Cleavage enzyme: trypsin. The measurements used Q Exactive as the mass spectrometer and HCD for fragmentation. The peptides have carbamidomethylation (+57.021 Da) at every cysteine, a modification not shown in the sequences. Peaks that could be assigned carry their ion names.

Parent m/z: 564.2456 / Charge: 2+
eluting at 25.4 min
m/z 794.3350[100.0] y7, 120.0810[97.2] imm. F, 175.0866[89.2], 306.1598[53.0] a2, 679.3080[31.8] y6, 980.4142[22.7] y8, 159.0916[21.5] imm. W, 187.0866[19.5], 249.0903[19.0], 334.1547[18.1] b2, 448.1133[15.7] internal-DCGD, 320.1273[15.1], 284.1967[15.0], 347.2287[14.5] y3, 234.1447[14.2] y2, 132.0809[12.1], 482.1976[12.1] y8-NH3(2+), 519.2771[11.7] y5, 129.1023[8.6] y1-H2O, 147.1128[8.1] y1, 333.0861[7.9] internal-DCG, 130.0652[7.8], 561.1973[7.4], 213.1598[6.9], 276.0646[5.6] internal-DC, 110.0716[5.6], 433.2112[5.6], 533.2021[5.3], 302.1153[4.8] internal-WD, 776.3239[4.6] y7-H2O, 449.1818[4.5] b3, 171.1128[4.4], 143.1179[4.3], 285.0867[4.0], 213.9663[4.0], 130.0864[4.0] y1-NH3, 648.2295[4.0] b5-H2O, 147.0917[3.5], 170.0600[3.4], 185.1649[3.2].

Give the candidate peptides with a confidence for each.
FWDCGDLSK
P(correct): 0.99
Lower-ranked matches: none

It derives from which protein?
Tol-Pal system protein TolQ (tolQ, A0A2S6ERX1), residues 62 to 70.

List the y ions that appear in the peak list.
y1, y2, y3, y5, y6, y7 and y8.